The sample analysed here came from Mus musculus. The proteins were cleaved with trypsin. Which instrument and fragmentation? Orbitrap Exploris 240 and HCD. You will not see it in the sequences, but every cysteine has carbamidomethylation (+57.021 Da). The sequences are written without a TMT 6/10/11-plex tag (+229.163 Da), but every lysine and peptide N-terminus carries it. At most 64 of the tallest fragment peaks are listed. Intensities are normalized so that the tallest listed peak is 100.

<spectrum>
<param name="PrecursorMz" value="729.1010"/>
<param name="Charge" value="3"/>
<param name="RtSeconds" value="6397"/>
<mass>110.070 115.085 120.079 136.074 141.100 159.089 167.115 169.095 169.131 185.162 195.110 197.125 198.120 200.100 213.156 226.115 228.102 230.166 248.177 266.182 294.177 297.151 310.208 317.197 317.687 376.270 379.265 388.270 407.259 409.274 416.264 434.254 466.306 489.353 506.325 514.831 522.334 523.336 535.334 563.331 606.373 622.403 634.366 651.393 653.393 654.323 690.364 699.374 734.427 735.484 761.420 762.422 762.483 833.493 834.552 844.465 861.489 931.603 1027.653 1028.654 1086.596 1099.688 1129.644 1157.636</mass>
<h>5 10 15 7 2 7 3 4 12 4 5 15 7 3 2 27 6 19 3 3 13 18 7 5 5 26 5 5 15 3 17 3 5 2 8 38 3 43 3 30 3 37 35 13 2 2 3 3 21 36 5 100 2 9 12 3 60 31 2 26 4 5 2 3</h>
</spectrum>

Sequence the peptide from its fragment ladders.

The precursor at m/z 729.1010 with charge 3+ has a neutral mass of 2184.281 Da.

y series, read from the C-terminus, starting from water plus a proton (19.018):
y1 376.270: +357.252 = K(+229.16)
y2 523.336: +147.066 = F
y3 622.403: +99.067 = V
y4 735.484: +113.081 = L/I
y5 834.552: +99.068 = V
y6 931.603: +97.051 = P
y7 1028.654: +97.051 = P
y8 1099.688: +71.034 = A
MH+ - last y ion: 1085.60 = an open gap

Reading the b ions from the N-terminus, with a proton (1.007) as the start:
b1 317.197: +316.190 = S with the terminal +229.16
b2 416.264: +99.067 = V
b3 563.331: +147.067 = F
b4 634.366: +71.035 = A
b5 762.422: +128.056 = Q
b6 861.489: +99.067 = V
b8 1086.596: +225.107 = a gap that may be P + Q (this step gives no order)
b9 1157.636: +71.040 = A

Sequence with mass gaps: SVFAQV<225.107>APPVLVFK. Mass does not tell L from I, so L stands for either.

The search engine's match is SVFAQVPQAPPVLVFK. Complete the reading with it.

- PQ: calculated 225.111, observed 225.107
The peptide's calculated mass is 2184.308 Da.

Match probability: 0.99
Fragment assignments:
762.422  b5
861.489  b6
523.336  y2
514.831  y7++
622.403  y3
735.484  y4
634.366  b4
931.603  y6
563.331  b3
226.115  int. PQ
376.270  y1
1028.654  y7
734.427  a5
230.166  intact tag
297.151  int. PQA
416.264  b2
197.125  int. VP
407.259  int. PPVL
120.079  immonium F
294.177  int. PPV
169.131  int. VP-CO
834.552  y5
833.493  a6
506.325  int. PPVLV
310.208  int. PVL
198.120  int. PQ-CO
466.306  y6++
195.110  int. PP
317.197  b1
1099.688  y8
388.270  a2
1086.596  b8
169.095  int. AP
185.162  int. VL-CO
200.100  int. AQ
535.334  a3
844.465  b6-NH3
606.373  a4
1157.636  b9
167.115  int. PP-CO
409.274  int. PVLV
213.156  int. VL
653.393  int. PPVLVF
1129.644  a9
141.100  int. AP-CO